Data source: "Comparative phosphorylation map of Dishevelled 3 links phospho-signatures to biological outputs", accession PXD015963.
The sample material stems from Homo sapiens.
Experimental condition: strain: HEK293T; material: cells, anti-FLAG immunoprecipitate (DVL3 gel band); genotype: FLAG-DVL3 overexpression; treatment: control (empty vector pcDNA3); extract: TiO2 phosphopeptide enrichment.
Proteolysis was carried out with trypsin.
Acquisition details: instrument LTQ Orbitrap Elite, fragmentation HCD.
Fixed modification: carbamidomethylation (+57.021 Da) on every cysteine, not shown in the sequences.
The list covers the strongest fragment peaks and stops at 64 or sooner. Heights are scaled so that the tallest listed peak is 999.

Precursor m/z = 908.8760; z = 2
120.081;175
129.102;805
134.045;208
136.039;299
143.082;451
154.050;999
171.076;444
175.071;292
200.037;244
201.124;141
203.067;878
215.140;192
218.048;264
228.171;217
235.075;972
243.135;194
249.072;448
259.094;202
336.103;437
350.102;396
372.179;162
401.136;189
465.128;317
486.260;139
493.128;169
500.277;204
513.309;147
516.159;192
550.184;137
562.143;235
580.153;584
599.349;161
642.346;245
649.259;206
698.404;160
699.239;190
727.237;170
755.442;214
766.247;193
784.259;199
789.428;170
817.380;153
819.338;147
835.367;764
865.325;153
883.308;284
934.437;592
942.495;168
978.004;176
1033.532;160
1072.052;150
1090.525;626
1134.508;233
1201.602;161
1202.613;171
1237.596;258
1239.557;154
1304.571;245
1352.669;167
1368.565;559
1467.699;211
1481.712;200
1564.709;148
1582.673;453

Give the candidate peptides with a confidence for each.
SM[Oxidation]DDDFGVVKEEISDD
Conf.: 0.99

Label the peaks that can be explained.
imm F: 120.081
y1: 134.045
b2-CH4SO: 171.076
internal SD-CO: 175.071
internal IS: 201.124
internal SD: 203.067
internal EI-CO: 215.140
internal VK: 228.171
b2: 235.075
internal EI: 243.135
y2: 249.072
internal EE: 259.094
y3: 336.103
b3: 350.102
internal EEI: 372.179
b4: 465.128
b5-CH4SO: 516.159
b5-H2O: 562.143
b5: 580.153
y7: 835.367
b8: 883.308
y8: 934.437
y10: 1090.525
y11: 1237.596
b12-CH4SO: 1304.571
b12: 1368.565
y14: 1582.673

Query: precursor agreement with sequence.
A theoretical m/z of 908.8751 puts the error at +1.0 ppm.

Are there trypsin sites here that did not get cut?
Yes, 1; the enzyme did not cut after K10.